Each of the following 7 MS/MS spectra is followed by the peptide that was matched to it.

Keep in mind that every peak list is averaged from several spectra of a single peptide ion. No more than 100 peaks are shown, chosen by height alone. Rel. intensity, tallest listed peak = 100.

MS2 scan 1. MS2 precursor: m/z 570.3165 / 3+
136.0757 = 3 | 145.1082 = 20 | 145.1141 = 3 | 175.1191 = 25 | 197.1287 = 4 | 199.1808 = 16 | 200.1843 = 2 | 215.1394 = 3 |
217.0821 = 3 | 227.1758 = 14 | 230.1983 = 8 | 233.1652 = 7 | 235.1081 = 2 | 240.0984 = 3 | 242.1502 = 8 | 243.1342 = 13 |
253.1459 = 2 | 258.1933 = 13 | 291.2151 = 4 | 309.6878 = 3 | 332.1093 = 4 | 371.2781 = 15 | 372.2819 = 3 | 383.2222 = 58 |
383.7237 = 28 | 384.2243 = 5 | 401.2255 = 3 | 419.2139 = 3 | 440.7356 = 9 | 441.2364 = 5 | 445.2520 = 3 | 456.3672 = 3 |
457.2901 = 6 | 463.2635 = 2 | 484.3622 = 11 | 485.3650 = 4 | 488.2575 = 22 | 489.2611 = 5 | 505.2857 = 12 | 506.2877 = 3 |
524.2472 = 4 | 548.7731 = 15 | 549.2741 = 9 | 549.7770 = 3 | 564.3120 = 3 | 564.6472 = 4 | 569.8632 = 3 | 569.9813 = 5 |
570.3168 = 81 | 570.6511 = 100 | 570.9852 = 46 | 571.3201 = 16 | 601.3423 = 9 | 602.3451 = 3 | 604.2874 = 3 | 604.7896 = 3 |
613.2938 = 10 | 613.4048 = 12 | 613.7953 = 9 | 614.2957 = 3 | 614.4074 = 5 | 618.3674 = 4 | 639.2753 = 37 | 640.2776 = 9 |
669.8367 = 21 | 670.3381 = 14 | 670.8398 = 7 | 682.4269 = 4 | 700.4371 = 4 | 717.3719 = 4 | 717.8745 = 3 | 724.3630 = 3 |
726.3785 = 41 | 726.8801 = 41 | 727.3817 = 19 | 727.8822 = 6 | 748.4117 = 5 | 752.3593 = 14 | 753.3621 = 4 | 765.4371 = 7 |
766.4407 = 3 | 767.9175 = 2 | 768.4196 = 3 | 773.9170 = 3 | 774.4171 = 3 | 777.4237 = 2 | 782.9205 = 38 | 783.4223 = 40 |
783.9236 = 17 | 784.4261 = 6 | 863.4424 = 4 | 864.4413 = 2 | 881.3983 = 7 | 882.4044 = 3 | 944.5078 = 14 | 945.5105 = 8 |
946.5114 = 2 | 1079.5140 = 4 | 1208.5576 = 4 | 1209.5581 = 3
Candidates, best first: {"[iTRAQ4plex]-ILIESEDFISSRR": "99%"}
Formula: C72[13C]3H125N20[15N]O24
Intensity explained: 78%
Peak labels:
175.1191	y1
505.2857	y4
253.1459	y4²⁺
618.3674	y5
309.6878	y5²⁺
765.4371	y6
383.2222	y6²⁺
440.7356	y7²⁺
548.7731	y9²⁺
613.2938	y10²⁺
669.8367	y11²⁺
726.3785	y12²⁺
258.1933	b1
371.2781	b2
484.3622	b3
613.4048	b4
700.4371	b5
944.5078	b7
767.9175	b12²⁺
401.2255	y3-NH3
488.2575	y4-NH3
601.3423	y5-NH3
748.4117	y6-NH3
863.4424	y7-NH3
1079.5140	y9-NH3
1208.5576	y10-NH3
604.2874	y10-H2O²⁺
717.3719	y12-H2O²⁺
682.4269	b5-H2O
230.1983	a1
456.3672	a3
564.3120	precursor-H2O³⁺
564.6472	precursor-NH3³⁺
570.3168	precursor³⁺
199.1808	internal LI-CO
215.1394	internal IE-CO
217.0821	internal ES
227.1758	internal LI
243.1342	internal IE
332.1093	internal SED
145.1082	whole tag
200.1843	internal LI-CO 13C
372.2819	b2 13C
383.7237	y6²⁺ 13C
384.2243	y6²⁺ 13C2
441.2364	y7²⁺ 13C
485.3650	b3 13C
489.2611	y4-NH3 13C
506.2877	y4 13C
549.2741	y9²⁺ 13C
549.7770	y9²⁺ 13C2
570.6511	precursor³⁺ 13C
570.9852	precursor³⁺ 13C2
571.3201	precursor³⁺ 13C3
602.3451	y5-NH3 13C
604.7896	y10-H2O²⁺ 13C
613.7953	y10²⁺ 13C
614.2957	y10²⁺ 13C2
614.4074	b4 13C
670.3381	y11²⁺ 13C
670.8398	y11²⁺ 13C2
717.8745	y12-H2O²⁺ 13C
726.8801	y12²⁺ 13C
727.3817	y12²⁺ 13C2
727.8822	y12²⁺ 13C3
766.4407	y6 13C
768.4196	b12²⁺ 13C
864.4413	y7-NH3 13C
945.5105	b7 13C
946.5114	b7 13C2
1209.5581	y10-NH3 13C

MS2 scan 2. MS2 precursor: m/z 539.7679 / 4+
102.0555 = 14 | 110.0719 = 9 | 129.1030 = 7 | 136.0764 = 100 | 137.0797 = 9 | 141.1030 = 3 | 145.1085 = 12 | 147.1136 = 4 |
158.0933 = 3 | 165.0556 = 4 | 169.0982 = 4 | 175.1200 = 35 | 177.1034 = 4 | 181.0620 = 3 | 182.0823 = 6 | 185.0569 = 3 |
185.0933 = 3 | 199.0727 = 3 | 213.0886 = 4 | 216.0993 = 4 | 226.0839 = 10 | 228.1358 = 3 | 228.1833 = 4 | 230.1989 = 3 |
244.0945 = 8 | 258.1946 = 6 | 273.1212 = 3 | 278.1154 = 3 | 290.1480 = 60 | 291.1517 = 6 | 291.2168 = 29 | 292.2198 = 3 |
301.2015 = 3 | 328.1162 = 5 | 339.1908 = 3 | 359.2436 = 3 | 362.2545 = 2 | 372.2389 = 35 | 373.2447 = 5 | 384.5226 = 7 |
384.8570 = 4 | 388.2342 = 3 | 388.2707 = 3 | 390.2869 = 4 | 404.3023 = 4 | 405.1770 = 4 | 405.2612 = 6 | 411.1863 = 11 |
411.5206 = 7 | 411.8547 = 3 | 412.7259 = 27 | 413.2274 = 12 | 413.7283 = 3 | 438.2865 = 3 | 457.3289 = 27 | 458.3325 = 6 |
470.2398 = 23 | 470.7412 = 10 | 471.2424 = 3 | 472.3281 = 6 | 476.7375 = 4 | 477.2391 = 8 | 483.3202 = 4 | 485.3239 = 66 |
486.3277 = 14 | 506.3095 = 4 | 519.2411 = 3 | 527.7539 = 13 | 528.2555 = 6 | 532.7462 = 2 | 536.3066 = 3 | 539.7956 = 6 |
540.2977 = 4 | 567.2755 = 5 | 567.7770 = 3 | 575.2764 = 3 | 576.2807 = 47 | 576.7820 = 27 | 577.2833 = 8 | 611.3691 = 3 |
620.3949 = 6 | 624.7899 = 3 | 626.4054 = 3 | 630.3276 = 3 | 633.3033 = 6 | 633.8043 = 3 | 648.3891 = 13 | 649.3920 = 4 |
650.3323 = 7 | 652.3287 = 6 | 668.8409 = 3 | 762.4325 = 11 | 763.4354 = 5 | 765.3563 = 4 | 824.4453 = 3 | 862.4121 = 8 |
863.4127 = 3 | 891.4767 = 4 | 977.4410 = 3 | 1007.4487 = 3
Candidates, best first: {"[iTRAQ4plex]-LNLYNENPDDFK[iTRAQ4plex]DDR": "99%"}
Formula: C88[13C]6H142N24[15N]2O32
Intensity explained: 78%
Peak labels:
175.1200	y1
290.1480	y2
405.1770	y3
339.1908	y4²⁺
824.4453	y5
412.7259	y5²⁺
470.2398	y6²⁺
527.7539	y7²⁺
576.2807	y8²⁺
384.5226	y8³⁺
633.3033	y9²⁺
258.1946	b1
372.2389	b2
485.3239	b3
648.3891	b4
762.4325	b5
891.4767	b6
158.0933	y1-NH3
273.1212	y2-NH3
519.2411	y7-NH3²⁺
567.2755	y8-H2O²⁺
624.7899	y9-NH3²⁺
230.1989	a1
457.3289	a3
620.3949	a4
185.0933	internal PD-CO
213.0886	internal PD
216.0993	internal NE-CO
226.0839	internal NE-H2O
228.1358	internal NL
244.0945	internal NE
278.1154	internal YN
328.1162	internal PDD
388.2342	internal K[iTRAQ4plex]D
650.3323	internal DDFK[iTRAQ4plex]
862.4121	internal PDDFK[iTRAQ4plex]D
102.0555	immonium E
136.0764	immonium Y
145.1085	whole tag
137.0797	immonium Y 13C
291.1517	y2 13C
373.2447	b2 13C
384.8570	y8³⁺ 13C
413.2274	y5²⁺ 13C
413.7283	y5²⁺ 13C2
458.3325	a3 13C
470.7412	y6²⁺ 13C
471.2424	y6²⁺ 13C2
486.3277	b3 13C
528.2555	y7²⁺ 13C
567.7770	y8-H2O²⁺ 13C
576.7820	y8²⁺ 13C
577.2833	y8²⁺ 13C2
633.8043	y9²⁺ 13C
649.3920	b4 13C
763.4354	b5 13C
863.4127	internal PDDFK[iTRAQ4plex]D 13C

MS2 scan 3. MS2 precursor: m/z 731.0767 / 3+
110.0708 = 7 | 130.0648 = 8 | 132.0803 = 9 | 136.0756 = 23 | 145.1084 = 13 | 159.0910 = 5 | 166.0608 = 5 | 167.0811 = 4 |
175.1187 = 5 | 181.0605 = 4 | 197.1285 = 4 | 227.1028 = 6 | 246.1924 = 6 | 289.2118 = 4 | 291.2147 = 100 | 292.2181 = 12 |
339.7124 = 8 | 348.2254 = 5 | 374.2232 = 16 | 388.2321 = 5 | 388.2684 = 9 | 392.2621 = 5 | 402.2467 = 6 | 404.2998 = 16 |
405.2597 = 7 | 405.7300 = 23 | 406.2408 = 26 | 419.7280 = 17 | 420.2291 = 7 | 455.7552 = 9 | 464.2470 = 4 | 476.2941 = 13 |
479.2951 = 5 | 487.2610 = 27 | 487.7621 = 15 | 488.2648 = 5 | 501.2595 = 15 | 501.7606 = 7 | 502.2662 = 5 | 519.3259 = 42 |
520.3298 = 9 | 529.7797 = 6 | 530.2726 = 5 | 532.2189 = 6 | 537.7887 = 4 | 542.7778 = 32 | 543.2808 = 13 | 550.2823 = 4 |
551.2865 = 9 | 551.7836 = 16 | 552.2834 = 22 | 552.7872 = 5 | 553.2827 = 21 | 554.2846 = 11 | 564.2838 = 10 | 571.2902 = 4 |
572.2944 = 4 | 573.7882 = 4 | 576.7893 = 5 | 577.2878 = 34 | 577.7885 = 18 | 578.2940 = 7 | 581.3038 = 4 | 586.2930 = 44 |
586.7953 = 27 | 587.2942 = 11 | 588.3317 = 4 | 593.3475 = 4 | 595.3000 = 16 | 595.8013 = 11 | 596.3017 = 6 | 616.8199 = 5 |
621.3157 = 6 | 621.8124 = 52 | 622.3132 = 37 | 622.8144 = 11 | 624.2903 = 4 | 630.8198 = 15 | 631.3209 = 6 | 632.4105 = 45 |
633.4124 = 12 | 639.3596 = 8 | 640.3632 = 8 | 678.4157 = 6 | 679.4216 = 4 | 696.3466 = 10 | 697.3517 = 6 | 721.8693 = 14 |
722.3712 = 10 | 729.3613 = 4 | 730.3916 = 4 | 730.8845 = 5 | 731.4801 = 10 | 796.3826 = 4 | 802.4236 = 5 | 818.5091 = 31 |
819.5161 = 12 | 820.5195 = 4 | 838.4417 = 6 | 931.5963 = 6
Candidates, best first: {"[iTRAQ4plex]-K[iTRAQ4plex]FNC[Carbamidomethyl]YTSAISVLLDK[iTRAQ4plex]": "99%"}
Formula: C91[13C]9H163N22[15N]3O27S
Intensity explained: 61%
Peak labels:
291.2147	y1
406.2408	y2
519.3259	y3
632.4105	y4
818.5091	y6
931.5963	y7
543.2808	y13³⁺
678.4157	b3
339.7124	b3²⁺
838.4417	b4
419.7280	b4²⁺
501.2595	b5²⁺
551.7836	b6²⁺
595.3000	b7²⁺
630.8198	b8²⁺
388.2321	y2-H2O
542.7778	b6-H2O²⁺
586.2930	b7-H2O²⁺
621.8124	b8-H2O²⁺
721.8693	b10-H2O²⁺
136.0756	immonium Y
145.1084	whole tag
292.2181	y1 13C
420.2291	b4²⁺ 13C
501.7606	b5²⁺ 13C
502.2662	b5²⁺ 13C2
520.3298	y3 13C
552.2834	b6²⁺ 13C
552.7872	b6²⁺ 13C2
586.7953	b7-H2O²⁺ 13C
587.2942	b7-H2O²⁺ 13C2
595.8013	b7²⁺ 13C
596.3017	b7²⁺ 13C2
622.3132	b8-H2O²⁺ 13C
622.8144	b8-H2O²⁺ 13C2
631.3209	b8²⁺ 13C
633.4124	y4 13C
679.4216	b3 13C
722.3712	b10-H2O²⁺ 13C
819.5161	y6 13C
820.5195	y6 13C2

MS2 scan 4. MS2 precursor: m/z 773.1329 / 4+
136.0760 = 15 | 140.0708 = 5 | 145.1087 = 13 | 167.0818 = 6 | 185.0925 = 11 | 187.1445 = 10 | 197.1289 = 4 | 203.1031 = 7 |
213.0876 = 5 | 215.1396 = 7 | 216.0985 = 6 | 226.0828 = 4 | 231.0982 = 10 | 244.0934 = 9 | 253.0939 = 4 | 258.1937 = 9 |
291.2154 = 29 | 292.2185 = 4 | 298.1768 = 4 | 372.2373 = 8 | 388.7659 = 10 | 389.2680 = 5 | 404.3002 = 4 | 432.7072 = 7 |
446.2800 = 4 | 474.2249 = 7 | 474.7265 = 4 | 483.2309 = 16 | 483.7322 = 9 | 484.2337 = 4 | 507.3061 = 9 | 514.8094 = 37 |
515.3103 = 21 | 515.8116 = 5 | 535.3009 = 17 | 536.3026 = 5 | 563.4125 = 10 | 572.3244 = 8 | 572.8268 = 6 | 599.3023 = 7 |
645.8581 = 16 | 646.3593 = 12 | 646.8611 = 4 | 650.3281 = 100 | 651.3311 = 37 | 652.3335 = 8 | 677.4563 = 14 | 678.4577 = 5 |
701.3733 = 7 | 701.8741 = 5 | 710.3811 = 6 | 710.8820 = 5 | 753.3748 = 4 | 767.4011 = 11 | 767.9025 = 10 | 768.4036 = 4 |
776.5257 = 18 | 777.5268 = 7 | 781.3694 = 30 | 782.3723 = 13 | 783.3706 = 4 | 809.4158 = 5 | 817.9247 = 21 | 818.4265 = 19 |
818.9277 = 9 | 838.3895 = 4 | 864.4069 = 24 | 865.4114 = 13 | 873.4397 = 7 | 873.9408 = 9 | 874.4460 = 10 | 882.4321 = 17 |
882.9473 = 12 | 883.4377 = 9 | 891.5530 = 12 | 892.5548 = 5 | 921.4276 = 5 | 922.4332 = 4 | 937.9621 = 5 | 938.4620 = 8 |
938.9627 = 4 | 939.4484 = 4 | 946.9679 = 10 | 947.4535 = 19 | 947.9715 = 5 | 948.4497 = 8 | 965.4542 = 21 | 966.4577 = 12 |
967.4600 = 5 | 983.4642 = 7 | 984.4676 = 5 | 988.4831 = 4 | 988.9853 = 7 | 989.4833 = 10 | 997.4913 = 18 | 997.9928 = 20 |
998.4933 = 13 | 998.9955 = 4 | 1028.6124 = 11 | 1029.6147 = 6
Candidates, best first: {"[iTRAQ4plex]-LNYDMTTITEETNEFDHDVNK[iTRAQ4plex]K[iTRAQ4plex]": "99%"}
Formula: C125[13C]9H209N32[15N]3O46S
Intensity explained: 87%
Peak labels:
291.2154	y1
563.4125	y2
677.4563	y3
776.5257	y4
388.7659	y4²⁺
891.5530	y5
446.2800	y5²⁺
1028.6124	y6
514.8094	y6²⁺
572.3244	y7²⁺
645.8581	y8²⁺
710.3811	y9²⁺
767.4011	y10²⁺
817.9247	y11²⁺
946.9679	y13²⁺
997.4913	y14²⁺
258.1937	b1
372.2373	b2
535.3009	b3
650.3281	b4
781.3694	b5
983.4642	b7
701.3733	y9-H2O²⁺
809.4158	y11-NH3²⁺
873.4397	y12-H2O²⁺
873.9408	y12-NH3²⁺
937.9621	y13-H2O²⁺
938.4620	y13-NH3²⁺
988.4831	y14-H2O²⁺
988.9853	y14-NH3²⁺
864.4069	b6-H2O
965.4542	b7-H2O
507.3061	a3
753.3748	a5
185.0925	internal TT-H2O
187.1445	internal TI-CO
197.1289	internal TI-H2O
203.1031	internal TT
213.0876	internal TE-H2O
215.1396	internal TI
216.0985	internal TN
226.0828	internal NE-H2O
231.0982	internal TE
244.0934	internal NE
253.0939	internal DH
136.0760	immonium Y
145.1087	whole tag
292.2185	y1 13C
389.2680	y4²⁺ 13C
515.3103	y6²⁺ 13C
515.8116	y6²⁺ 13C2
536.3026	b3 13C
572.8268	y7²⁺ 13C
646.3593	y8²⁺ 13C
646.8611	y8²⁺ 13C2
651.3311	b4 13C
652.3335	b4 13C2
678.4577	y3 13C
701.8741	y9-H2O²⁺ 13C
710.8820	y9²⁺ 13C
767.9025	y10²⁺ 13C
768.4036	y10²⁺ 13C2
777.5268	y4 13C
782.3723	b5 13C
783.3706	b5 13C2
818.4265	y11²⁺ 13C
818.9277	y11²⁺ 13C2
865.4114	b6-H2O 13C
874.4460	y12-NH3²⁺ 13C
892.5548	y5 13C
938.9627	y13-NH3²⁺ 13C
939.4484	y13-NH3²⁺ 13C2
947.4535	y13²⁺ 13C
966.4577	b7-H2O 13C
967.4600	b7-H2O 13C2
984.4676	b7 13C
989.4833	y14-NH3²⁺ 13C
997.9928	y14²⁺ 13C
998.4933	y14²⁺ 13C2
998.9955	y14²⁺ 13C3
1029.6147	y6 13C

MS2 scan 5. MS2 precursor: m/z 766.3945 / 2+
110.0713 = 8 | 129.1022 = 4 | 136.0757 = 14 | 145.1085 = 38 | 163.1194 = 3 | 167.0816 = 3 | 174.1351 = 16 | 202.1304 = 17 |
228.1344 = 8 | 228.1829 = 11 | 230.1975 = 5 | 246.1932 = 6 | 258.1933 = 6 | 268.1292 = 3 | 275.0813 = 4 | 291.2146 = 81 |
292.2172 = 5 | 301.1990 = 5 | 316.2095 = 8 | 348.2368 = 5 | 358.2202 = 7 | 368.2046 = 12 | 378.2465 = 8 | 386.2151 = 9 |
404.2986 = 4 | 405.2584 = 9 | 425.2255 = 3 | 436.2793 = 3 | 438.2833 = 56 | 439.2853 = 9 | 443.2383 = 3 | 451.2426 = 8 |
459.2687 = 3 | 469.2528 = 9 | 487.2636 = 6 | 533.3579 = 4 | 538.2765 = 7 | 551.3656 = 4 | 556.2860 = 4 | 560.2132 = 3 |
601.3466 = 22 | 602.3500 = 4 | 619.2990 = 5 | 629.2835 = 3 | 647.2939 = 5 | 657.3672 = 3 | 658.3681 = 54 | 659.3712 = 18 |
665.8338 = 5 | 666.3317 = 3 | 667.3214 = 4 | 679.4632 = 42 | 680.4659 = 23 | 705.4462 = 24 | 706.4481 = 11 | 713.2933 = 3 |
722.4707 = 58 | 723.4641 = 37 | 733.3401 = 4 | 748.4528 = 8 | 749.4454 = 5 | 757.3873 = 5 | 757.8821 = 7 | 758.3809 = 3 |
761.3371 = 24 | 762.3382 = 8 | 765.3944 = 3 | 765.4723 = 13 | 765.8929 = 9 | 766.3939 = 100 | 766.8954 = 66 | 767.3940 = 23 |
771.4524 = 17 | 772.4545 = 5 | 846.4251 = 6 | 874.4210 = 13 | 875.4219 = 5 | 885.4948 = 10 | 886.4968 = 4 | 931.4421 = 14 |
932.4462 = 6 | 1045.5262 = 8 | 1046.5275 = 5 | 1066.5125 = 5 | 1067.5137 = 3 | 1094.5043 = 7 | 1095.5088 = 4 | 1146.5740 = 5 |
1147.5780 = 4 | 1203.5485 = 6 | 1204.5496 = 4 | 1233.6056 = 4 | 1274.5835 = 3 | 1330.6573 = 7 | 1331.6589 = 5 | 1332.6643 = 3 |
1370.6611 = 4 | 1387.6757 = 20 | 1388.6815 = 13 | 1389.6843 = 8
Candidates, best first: {"[iTRAQ4plex]-GPSTC[Carbamidomethyl]NLGYFK[iTRAQ4plex]": "99%"}
Formula: C63[13C]6H106N16[15N]2O19S
Intensity explained: 65%
Peak labels:
291.2146	y1
438.2833	y2
601.3466	y3
658.3681	y4
771.4524	y5
885.4948	y6
1045.5262	y7
1146.5740	y8
1233.6056	y9
1330.6573	y10
665.8338	y10²⁺
202.1304	b1
386.2151	b3
487.2636	b4
647.2939	b5
761.3371	b6
874.4210	b7
931.4421	b8
1094.5043	b9
368.2046	b3-H2O
469.2528	b4-H2O
629.2835	b5-H2O
174.1351	a1
358.2202	a3
459.2687	a4
619.2990	a5
733.3401	a6
846.4251	a7
1066.5125	a9
757.3873	precursor-H2O²⁺
757.8821	precursor-NH3²⁺
766.3939	precursor²⁺
228.1344	internal NL
275.0813	internal C[Carbamidomethyl]N
560.2132	internal PSTC[Carbamidomethyl]N
136.0757	immonium Y
145.1085	whole tag
292.2172	y1 13C
439.2853	y2 13C
602.3500	y3 13C
659.3712	y4 13C
666.3317	y10²⁺ 13C
758.3809	precursor-NH3²⁺ 13C
762.3382	b6 13C
766.8954	precursor²⁺ 13C
767.3940	precursor²⁺ 13C2
772.4545	y5 13C
875.4219	b7 13C
886.4968	y6 13C
932.4462	b8 13C
1046.5275	y7 13C
1067.5137	a9 13C
1095.5088	b9 13C
1147.5780	y8 13C
1331.6589	y10 13C
1332.6643	y10 13C2

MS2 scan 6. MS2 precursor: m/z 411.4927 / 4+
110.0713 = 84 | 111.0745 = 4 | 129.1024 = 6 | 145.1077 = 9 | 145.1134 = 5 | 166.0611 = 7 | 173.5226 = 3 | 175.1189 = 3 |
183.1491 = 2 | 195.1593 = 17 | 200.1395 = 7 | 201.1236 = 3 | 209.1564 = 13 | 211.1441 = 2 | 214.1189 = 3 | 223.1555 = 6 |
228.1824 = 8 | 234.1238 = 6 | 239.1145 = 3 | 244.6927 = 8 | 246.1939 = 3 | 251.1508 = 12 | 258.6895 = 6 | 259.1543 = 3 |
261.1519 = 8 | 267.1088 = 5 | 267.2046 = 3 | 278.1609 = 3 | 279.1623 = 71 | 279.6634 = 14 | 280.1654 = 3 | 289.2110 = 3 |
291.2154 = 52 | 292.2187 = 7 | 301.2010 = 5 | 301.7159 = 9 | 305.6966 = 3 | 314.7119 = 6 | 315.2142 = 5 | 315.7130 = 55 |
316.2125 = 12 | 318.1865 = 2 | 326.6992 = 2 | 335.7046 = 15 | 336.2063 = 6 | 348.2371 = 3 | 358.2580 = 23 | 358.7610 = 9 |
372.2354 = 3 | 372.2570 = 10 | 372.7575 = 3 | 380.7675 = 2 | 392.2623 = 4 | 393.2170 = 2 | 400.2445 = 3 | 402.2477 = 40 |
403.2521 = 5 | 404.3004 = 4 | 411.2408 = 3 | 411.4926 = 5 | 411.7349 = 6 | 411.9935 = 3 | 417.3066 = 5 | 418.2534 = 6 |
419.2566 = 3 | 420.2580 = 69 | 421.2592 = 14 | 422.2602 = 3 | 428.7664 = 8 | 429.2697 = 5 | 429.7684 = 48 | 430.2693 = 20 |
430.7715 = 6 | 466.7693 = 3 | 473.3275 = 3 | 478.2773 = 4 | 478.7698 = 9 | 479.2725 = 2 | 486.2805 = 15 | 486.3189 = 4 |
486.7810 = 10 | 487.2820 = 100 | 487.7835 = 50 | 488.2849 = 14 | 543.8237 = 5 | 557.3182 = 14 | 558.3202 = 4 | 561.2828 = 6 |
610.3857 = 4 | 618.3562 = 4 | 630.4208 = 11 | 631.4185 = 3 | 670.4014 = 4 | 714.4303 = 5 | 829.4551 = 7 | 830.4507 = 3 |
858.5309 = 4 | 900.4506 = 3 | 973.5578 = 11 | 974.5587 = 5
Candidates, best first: {"[iTRAQ4plex]-K[iTRAQ4plex]VNIDDLHEK[iTRAQ4plex]": "99%"}
Formula: C64[13C]9H123N18[15N]3O21
Intensity explained: 75%
Peak labels:
291.2154	y1
420.2580	y2
557.3182	y3
279.1623	y3²⁺
670.4014	y4
335.7046	y4²⁺
393.2170	y5²⁺
900.4506	y6
417.3066	b1
209.1564	b1²⁺
258.6895	b2²⁺
630.4208	b3
315.7130	b3²⁺
372.2570	b4²⁺
858.5309	b5
429.7684	b5²⁺
973.5578	b6
487.2820	b6²⁺
543.8237	b7²⁺
402.2477	y2-H2O
326.6992	y4-H2O²⁺
478.2773	b6-H2O²⁺
478.7698	b6-NH3²⁺
411.4926	precursor⁴⁺
214.1189	internal VN
223.1555	internal LH-CO
239.1145	internal HE-CO
251.1508	internal LH
267.1088	internal HE
110.0713	immonium H
145.1077	whole tag
111.0745	immonium H 13C
279.6634	y3²⁺ 13C
280.1654	y3²⁺ 13C2
292.2187	y1 13C
316.2125	b3²⁺ 13C
336.2063	y4²⁺ 13C
372.7575	b4²⁺ 13C
403.2521	y2-H2O 13C
421.2592	y2 13C
422.2602	y2 13C2
430.2693	b5²⁺ 13C
430.7715	b5²⁺ 13C2
479.2725	b6-NH3²⁺ 13C
487.7835	b6²⁺ 13C
488.2849	b6²⁺ 13C2
558.3202	y3 13C
631.4185	b3 13C
974.5587	b6 13C

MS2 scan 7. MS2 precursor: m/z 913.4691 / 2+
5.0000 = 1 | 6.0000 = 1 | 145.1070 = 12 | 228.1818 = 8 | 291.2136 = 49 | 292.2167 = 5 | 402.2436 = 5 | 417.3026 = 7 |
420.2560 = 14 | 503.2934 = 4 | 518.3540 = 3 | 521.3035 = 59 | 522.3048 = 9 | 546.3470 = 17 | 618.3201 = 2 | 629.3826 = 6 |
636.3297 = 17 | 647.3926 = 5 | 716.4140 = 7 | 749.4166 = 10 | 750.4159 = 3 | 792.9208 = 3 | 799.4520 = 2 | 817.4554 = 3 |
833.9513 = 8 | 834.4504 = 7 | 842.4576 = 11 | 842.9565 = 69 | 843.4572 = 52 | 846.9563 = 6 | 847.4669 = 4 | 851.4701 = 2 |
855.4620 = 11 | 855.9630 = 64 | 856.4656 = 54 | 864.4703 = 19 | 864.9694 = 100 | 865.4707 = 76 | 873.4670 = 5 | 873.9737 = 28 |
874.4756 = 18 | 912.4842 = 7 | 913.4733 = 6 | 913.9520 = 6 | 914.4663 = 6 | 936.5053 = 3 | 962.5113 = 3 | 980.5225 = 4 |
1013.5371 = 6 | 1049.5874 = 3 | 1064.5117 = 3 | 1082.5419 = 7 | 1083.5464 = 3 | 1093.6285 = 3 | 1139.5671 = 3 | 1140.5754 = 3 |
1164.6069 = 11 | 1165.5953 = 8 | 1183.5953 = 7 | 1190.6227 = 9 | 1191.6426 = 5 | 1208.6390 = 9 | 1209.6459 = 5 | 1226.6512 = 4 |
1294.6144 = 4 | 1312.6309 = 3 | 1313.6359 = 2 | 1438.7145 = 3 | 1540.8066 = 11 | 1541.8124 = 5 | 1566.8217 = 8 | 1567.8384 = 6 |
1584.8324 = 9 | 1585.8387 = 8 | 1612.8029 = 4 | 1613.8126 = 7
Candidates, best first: {"[iTRAQ4plex]-K[iTRAQ4plex]QTS[Phospho]TYIDTEK[iTRAQ4plex]": "90%", "[iTRAQ4plex]-K[iTRAQ4plex]QTST[Phospho]YIDTEK[iTRAQ4plex]": "5%"}
Formula: C68[13C]9H129N17[15N]3O28P
Intensity explained: 26%
Peak labels, taking the likeliest candidate:
291.2136	y1
420.2560	y2
521.3035	y3
636.3297	y4
749.4166	y5
1013.5371	y7
417.3026	b1
402.2436	y2-H2O
503.2934	y3-H2O
618.3201	y4-H2O
1082.5419	y8-H3PO4
1183.5953	y9-H3PO4
629.3826	b3-NH3
864.4703	precursor-H3PO4²⁺
913.4733	precursor²⁺
145.1070	whole tag
292.2167	y1 13C
522.3048	y3 13C
750.4159	y5 13C
1083.5464	y8-H3PO4 13C

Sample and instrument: The sample material stems from Plasmodium falciparum. Fragmentation mode: HCD.